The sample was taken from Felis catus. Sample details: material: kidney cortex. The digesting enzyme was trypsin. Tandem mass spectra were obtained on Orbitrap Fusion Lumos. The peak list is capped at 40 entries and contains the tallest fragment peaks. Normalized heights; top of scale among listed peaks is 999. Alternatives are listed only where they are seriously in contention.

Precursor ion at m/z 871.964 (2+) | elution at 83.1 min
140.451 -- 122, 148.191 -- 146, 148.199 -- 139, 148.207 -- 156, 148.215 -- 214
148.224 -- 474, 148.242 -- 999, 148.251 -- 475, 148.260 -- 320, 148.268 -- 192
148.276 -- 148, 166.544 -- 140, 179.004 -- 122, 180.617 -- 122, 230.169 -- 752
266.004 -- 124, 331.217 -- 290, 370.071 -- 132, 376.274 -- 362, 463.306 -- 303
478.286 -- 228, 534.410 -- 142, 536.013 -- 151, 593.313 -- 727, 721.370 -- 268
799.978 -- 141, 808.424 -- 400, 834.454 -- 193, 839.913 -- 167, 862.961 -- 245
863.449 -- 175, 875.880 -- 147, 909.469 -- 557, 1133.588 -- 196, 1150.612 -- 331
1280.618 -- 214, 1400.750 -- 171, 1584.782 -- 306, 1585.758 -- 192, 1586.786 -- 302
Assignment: (tmt)-TFDQLTSEESK(tmt)
Est. probability: 0.99
Modifications: a TMT 6/10/11-plex tag on the N-terminus and a TMT 6/10/11-plex tag on K11; Theoretical neutral mass: 1741.9140 Da; Matched intensity: 46%; Cleavages seen: 8 of 10; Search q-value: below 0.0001; Source protein: EF-hand domain-containing protein (RCN1, A0ABI7XJI8); Species: Felis catus; Precursor neutral mass: 1741.913 Da
Assigned peaks: y1 = 376.274 | y2 = 463.306 | y5 = 808.424 | y6 = 909.469 | y8 = 1150.612 | b1 = 331.217 | b2 = 478.286 | b3 = 593.313 | b4 = 721.370 | b5 = 834.454 | b9 = 1280.618 | parent-H2O^2 = 862.961 | parent-NH3^2 = 863.449 | intact tag = 230.169